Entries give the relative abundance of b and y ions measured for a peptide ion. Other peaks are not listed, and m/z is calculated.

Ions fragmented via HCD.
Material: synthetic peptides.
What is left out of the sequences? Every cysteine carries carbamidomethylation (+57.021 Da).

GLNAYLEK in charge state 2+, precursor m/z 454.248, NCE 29
{147.113, 13} (y1);{171.113, 31} (b2);{276.155, 20} (y2)
{285.156, 9} (b3);{356.193, 3} (b4);{389.239, 29} (y3)
{552.303, 30} (y4);{623.340, 33} (y5);{737.383, 100} (y6)

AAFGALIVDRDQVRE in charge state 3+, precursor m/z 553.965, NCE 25
{143.081, 14} (b2);{148.060, 11} (y1);{290.150, 5} (b3)
{347.171, 4} (b4);{401.712, 3} (y6++);{418.208, 3} (b5)
{459.225, 2} (y7++);{508.760, 14} (y8++);{531.289, 4} (y4)
{565.302, 26} (y9++);{621.844, 33} (y10++);{657.362, 24} (y11++)
{685.873, 100} (y12++);{756.918, 2} (b14++);{759.407, 89} (y13++)
{794.926, 11} (y14++)

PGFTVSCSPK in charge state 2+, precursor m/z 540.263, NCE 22
{147.113, 29} (y1);{155.081, 65} (b2);{244.166, 57} (y2)
{302.150, 48} (b3);{331.198, 4} (y3);{403.198, 20} (b4)
{463.226, 100} (y8++);{491.228, 26} (y4);{491.737, 25} (y9++)
{502.266, 25} (b5);{578.260, 84} (y5);{589.298, 11} (b6)
{677.329, 52} (y6);{749.329, 4} (b7);{778.376, 100} (y7)
{925.445, 79} (y8);{982.466, 87} (y9)

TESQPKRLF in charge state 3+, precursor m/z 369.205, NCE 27
{166.086, 20} (y1);{231.098, 9} (b2);{279.170, 1} (y2)
{330.713, 28} (y5++);{394.742, 1} (y6++);{435.271, 7} (y3)
{438.259, 54} (y7++);{502.780, 64} (y8++);{563.366, 5} (y4)
{660.419, 100} (y5);{788.478, 2} (y6)

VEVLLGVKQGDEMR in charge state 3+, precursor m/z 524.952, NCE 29
{175.119, 14} (y1);{229.118, 82} (b2);{306.159, 18} (y2)
{328.187, 23} (b3);{432.206, 18} (y7++);{435.202, 12} (y3)
{441.271, 5} (b4);{481.740, 6} (y8++);{510.251, 40} (y9++)
{566.793, 65} (y10++);{607.250, 24} (y5);{623.335, 54} (y11++)
{672.869, 100} (y12++);{735.309, 32} (y6);{737.390, 44} (y13++)
{863.404, 26} (y7);{962.472, 5} (y8);{1019.494, 21} (y9)
{1132.578, 10} (y10)

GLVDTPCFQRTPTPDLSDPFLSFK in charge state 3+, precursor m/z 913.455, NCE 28
{147.113, 5} (y1);{171.113, 35} (b2);{270.181, 16} (b3)
{294.181, 9} (y2);{381.213, 23} (y3);{385.208, 11} (b4)
{427.226, 3} (y7++);{486.256, 24} (b5);{494.297, 10} (y4)
{633.324, 19} (y11++);{638.311, 1} (b11++);{641.366, 1} (y5)
{732.374, 3} (y13++);{737.361, 3} (b13++);{738.419, 100} (y6)
{853.445, 8} (y7);{860.949, 13} (y15++);{924.978, 8} (y16++)
{940.477, 14} (y8);{998.512, 10} (y17++);{1053.562, 14} (y9)
{1078.528, 11} (y18++);{1127.054, 99} (y19++);{1168.589, 8} (y10)
{1174.567, 1} (b10);{1177.578, 20} (y20++);{1235.091, 34} (y21++)
{1265.641, 29} (y11);{1275.615, 6} (b11);{1284.626, 8} (y22++)
{1366.689, 3} (y12);{1463.742, 5} (y13);{1473.715, 5} (b13)
{1564.789, 1} (y14)

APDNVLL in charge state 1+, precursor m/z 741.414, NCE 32
{169.097, 11} (b2);{245.186, 4} (y2);{284.124, 15} (b3)
{497.235, 100} (b5);{610.320, 22} (b6);{670.377, 6} (y6)

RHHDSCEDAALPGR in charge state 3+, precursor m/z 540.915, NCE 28
{165.100, 4} (y3++);{175.119, 4} (y1);{216.117, 4} (b3++)
{221.642, 2} (y4++);{273.630, 19} (b4++);{294.167, 17} (b2)
{317.146, 12} (b5++);{329.193, 60} (y3);{397.162, 17} (b6++)
{431.226, 10} (b3);{442.277, 33} (y4);{461.683, 35} (b7++)
{494.729, 2} (y9++);{513.314, 54} (y5);{519.196, 100} (b8++)
{546.253, 13} (b4);{554.715, 67} (b9++);{584.352, 37} (y6)
{590.233, 50} (b10++);{633.285, 6} (b5);{646.775, 10} (b11++)
{664.288, 13} (y12++);{699.378, 33} (y7);{793.316, 2} (b6)
{828.421, 13} (y8);{922.358, 2} (b7);{988.452, 6} (y9)
{1037.385, 4} (b8);{1075.484, 6} (y10);{1108.422, 2} (b9)
{1179.460, 4} (b10);{1190.511, 4} (y11)

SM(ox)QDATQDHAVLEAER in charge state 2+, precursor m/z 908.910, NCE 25
{175.119, 45} (y1);{235.075, 27} (b2);{304.162, 27} (y2)
{375.199, 64} (y3);{478.160, 27} (b4);{504.241, 64} (y4)
{549.197, 9} (b5);{617.325, 100} (y5);{634.815, 9} (y11++)
{650.245, 9} (b6);{670.334, 82} (y12++);{716.394, 64} (y6)
{727.847, 36} (y13++);{787.431, 55} (y7);{791.876, 91} (y14++)
{865.394, 27} (y15++);{893.331, 27} (b8);{924.490, 91} (y8)
{1030.389, 9} (b9);{1039.517, 64} (y9);{1101.427, 27} (b10)
{1167.575, 64} (y10);{1200.495, 55} (b11);{1268.623, 82} (y11)
{1313.579, 27} (b12);{1339.660, 55} (y12);{1442.622, 27} (b13)
{1454.687, 27} (y13);{1582.746, 9} (y14)